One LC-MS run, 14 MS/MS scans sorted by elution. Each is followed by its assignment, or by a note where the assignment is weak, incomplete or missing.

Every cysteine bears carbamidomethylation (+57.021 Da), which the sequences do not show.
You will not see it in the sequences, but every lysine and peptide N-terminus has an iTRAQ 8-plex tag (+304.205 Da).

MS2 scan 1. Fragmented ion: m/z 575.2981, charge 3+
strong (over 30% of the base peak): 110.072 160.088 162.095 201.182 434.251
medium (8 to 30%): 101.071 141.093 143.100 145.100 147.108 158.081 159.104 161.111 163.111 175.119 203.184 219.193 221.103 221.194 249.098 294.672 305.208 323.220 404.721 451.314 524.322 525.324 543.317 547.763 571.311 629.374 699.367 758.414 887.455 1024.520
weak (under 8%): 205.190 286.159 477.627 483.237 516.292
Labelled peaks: y1 at 175.12; y4 at 516.29; y5 at 629.37; y6 at 758.41; y7 at 887.46; y8 at 1024.52; b1 at 434.25; b2 at 571.31; b2++ at 286.16; b3 at 699.37; b5++ at 483.24; b6++ at 547.76; a2 at 543.32; immonium Q at 101.07; immonium H at 110.07
Assignment: EHQHEEIQNVR isolated at M+1
Assignment confidence: secure
Modifications: only the fixed ones
Theoretical neutral mass: 1721.8752 Da

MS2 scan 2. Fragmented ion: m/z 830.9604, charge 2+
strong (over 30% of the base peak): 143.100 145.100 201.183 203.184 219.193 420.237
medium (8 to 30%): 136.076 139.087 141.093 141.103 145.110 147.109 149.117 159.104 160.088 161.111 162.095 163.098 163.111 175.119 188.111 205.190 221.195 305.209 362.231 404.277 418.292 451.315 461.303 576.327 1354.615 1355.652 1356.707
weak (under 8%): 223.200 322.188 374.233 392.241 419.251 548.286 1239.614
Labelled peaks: y1 at 451.32; b1 at 362.23; b2 at 461.30; b3 at 576.33
Assignment: GVDLSGNDFK isolated at M+1
Assignment confidence: uncertain

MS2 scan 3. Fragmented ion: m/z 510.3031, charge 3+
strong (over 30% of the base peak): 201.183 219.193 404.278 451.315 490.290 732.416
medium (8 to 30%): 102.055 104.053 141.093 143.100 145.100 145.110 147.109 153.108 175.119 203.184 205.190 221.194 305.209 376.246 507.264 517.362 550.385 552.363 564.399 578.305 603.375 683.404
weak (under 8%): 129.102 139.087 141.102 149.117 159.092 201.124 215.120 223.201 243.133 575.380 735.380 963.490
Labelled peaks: y1 at 451.32; y2 at 552.36; y3 at 683.40; b1 at 376.25; b2 at 490.29; b3 at 603.38; b4 at 732.42; a3 at 575.38; immonium E at 102.06; immonium M at 104.05; intact tag at 305.21
Assignment: ANLEIMTK isolated at M+1
Assignment confidence: secure
Modifications: only the fixed ones
Theoretical neutral mass: 1526.8952 Da

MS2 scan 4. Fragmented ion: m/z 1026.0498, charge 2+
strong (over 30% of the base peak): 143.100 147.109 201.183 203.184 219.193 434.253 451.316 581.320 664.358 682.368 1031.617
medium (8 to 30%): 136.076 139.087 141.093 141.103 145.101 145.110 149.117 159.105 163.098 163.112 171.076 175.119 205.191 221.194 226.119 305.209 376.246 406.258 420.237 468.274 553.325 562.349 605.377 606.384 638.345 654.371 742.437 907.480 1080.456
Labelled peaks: y1 at 451.32; y3 at 742.44; b1 at 434.25; b2 at 581.32; b3 at 682.37; b5 at 907.48; y2-NH3 at 562.35; b3-H2O at 664.36; a1 at 406.26; a2 at 553.33; a3 at 654.37; immonium Y at 136.08; intact tag at 305.21
Assignment: EFTPQMQAAYQK isolated at M+1
Assignment confidence: secure
Modifications: only the fixed ones
Theoretical neutral mass: 2049.0815 Da

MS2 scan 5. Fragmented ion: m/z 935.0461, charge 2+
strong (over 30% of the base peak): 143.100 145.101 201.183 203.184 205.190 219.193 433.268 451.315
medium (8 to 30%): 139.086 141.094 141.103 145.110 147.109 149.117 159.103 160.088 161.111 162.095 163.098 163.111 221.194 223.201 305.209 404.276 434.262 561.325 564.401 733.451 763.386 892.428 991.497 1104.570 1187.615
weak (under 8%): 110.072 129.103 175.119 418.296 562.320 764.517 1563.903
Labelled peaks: y1 at 451.32; y2 at 564.40; y4 at 764.52; b1 at 433.27; b2 at 561.33; b4 at 763.39; b5 at 892.43; b6 at 991.50; b7 at 1104.57; b8-H2O at 1187.62; intact tag at 305.21
Assignment: QQSDEVLTVIK isolated at M+1
Assignment confidence: secure
Modifications: only the fixed ones
Theoretical neutral mass: 1867.0876 Da

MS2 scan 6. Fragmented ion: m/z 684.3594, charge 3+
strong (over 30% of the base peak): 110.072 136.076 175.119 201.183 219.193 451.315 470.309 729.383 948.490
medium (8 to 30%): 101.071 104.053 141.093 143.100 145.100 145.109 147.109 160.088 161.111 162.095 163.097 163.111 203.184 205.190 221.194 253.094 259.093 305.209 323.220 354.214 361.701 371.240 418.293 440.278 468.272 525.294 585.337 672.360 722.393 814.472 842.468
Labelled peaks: y1 at 175.12; y3 at 371.24; y4 at 470.31; y5 at 585.34; y6 at 722.39; y6++ at 361.70; y8 at 948.49; b1 at 468.27; b2 at 525.29; b3 at 672.36; b4 at 729.38; b5 at 842.47; y3-NH3 at 354.21; a1 at 440.28; a5 at 814.47; internal-HD at 253.09; immonium Q at 101.07; immonium M at 104.05; immonium H at 110.07; immonium Y at 136.08
Assignment: YGFGLMQPEHDVPVR isolated at M+2
Assignment confidence: secure
Modifications: only the fixed ones
Theoretical neutral mass: 2048.0456 Da

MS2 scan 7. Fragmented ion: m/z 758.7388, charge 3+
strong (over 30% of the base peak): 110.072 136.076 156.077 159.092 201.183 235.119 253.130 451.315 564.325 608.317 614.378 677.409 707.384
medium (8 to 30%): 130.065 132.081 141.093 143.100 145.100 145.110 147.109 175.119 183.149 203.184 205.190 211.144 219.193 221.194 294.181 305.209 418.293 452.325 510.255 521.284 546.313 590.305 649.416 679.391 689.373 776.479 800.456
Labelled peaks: y1 at 451.32; y2 at 614.38; y3 at 800.46; b2 at 521.28; b3 at 608.32; b4 at 707.38; b3-H2O at 590.31; b4-H2O at 689.37; a4 at 679.39; internal-VPP at 294.18; internal-PPVTD at 510.26; immonium Y at 136.08; immonium W at 159.09; intact tag at 305.21
Assignment: SESVPPVTDWAWYK isolated at M+1
Assignment confidence: probable
Modifications: only the fixed ones
Theoretical neutral mass: 2272.1989 Da

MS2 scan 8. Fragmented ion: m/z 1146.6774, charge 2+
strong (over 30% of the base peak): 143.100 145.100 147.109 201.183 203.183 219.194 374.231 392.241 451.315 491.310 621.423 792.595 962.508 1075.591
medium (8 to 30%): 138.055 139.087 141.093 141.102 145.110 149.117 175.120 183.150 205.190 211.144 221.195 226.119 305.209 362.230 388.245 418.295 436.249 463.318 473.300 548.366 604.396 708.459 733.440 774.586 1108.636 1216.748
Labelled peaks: y1 at 451.32; y3 at 621.42; y4 at 708.46; y9 at 1216.75; b1 at 392.24; b2 at 491.31; b3 at 604.40; b4 at 733.44; b7 at 962.51; b8 at 1075.59; b2-H2O at 473.30; a2 at 463.32; intact tag at 305.21
Assignment: SVLEGGDIPLQGLSGLK isolated at M+1
Assignment confidence: secure
Modifications: only the fixed ones
Theoretical neutral mass: 2290.3358 Da

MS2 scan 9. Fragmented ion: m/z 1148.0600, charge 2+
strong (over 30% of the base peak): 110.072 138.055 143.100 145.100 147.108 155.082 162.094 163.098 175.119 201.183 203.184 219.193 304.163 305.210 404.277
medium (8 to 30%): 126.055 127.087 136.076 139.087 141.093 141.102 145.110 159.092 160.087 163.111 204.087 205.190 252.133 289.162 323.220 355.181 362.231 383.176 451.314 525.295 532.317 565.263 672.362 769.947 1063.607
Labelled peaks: none made
Assignment: unassigned

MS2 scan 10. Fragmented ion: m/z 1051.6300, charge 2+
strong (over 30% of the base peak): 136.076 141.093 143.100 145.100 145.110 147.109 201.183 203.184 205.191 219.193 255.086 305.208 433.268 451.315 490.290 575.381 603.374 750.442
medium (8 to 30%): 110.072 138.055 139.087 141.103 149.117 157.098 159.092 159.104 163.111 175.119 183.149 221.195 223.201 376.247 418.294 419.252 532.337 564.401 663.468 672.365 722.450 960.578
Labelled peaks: y1 at 451.32; y2 at 564.40; y3 at 663.47; b1 at 433.27; b2 at 490.29; b3 at 603.37; b4 at 750.44; b6 at 960.58; a3 at 575.38; a4 at 722.45; immonium Y at 136.08
Assignment: QGIFPITYVDVIK isolated at M+1
Assignment confidence: secure
Modifications: only the fixed ones
Theoretical neutral mass: 2100.2444 Da

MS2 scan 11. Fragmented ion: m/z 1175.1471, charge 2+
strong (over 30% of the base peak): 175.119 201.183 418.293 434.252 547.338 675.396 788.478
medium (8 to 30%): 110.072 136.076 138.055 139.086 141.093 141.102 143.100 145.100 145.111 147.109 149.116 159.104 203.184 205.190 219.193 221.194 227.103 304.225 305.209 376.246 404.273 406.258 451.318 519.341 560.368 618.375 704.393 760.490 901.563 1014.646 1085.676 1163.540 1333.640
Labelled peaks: y1 at 175.12; y6 at 704.39; y10 at 1163.54; y12 at 1333.64; b1 at 434.25; b2 at 547.34; b3 at 618.38; b4 at 675.40; b5 at 788.48; b6 at 901.56; b7 at 1014.65; b8 at 1085.68; a1 at 406.26; a2 at 519.34; a5 at 760.49; intact tag at 305.21
Assignment: EIAGLLLAVPSCDISLTDR isolated at M+2
Assignment confidence: secure
Modifications: only the fixed ones
Theoretical neutral mass: 2346.2772 Da

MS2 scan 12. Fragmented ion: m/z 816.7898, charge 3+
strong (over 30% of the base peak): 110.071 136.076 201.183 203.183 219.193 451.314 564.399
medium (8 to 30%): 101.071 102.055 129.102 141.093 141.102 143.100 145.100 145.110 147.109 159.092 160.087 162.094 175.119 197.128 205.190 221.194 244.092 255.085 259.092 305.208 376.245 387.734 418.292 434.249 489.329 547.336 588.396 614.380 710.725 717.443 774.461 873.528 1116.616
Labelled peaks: y1 at 451.31; y2 at 564.40; b1 at 376.25; b2 at 489.33; b3 at 588.40; b4 at 717.44; b5 at 774.46; b6 at 873.53; b8 at 1116.62; immonium Q at 101.07; immonium E at 102.06; immonium Y at 136.08; intact tag at 305.21
Assignment: ALVEGVDQLFTDYQIK isolated at M+1
Assignment confidence: probable
Modifications: only the fixed ones
Theoretical neutral mass: 2446.3569 Da

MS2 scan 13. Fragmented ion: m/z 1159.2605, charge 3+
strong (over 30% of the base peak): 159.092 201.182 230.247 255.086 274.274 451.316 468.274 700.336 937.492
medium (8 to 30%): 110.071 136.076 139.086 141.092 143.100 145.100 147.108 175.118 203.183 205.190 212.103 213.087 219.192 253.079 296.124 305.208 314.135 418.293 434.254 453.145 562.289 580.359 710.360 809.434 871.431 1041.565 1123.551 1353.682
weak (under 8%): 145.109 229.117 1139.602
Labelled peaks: y1 at 175.12; y6 at 700.34; y12 at 1353.68; b1 at 434.25; b3 at 710.36; b4 at 809.43; b5 at 937.49; b6 at 1123.55; internal-PDT-H2O at 296.12; internal-PDT at 314.14; immonium W at 159.09
Assignment: EEFVQWVELLPDTQTPSWLGLPNNAER isolated at M+3
Assignment confidence: probable
Modifications: only the fixed ones
Theoretical neutral mass: 3471.7617 Da

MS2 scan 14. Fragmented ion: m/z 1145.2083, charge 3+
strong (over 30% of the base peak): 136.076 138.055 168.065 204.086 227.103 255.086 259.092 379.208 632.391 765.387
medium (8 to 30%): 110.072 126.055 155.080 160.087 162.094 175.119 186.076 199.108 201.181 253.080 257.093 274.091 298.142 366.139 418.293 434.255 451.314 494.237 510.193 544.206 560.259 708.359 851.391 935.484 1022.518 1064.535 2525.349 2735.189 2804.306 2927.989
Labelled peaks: y1 at 175.12; y3 at 379.21; y4 at 494.24; y6 at 708.36; y7 at 765.39; y9 at 935.48; y10 at 1022.52; b1 at 434.26; b3 at 632.39; b7 at 1064.54; internal-PEAMD at 544.21
Assignment: EVVTSEDGSDCPEAMDLGTLSGIGTLDGFR isolated at M+1
Assignment confidence: probable
Modifications: only the fixed ones
Theoretical neutral mass: 3431.6015 Da

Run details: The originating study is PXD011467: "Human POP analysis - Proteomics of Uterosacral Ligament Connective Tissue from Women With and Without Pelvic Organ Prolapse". The material is from Homo sapiens. Conditions of this sample: material: uterosacral ligament connective tissue. Enzyme used for proteolysis: trypsin. Instrument: Q Exactive.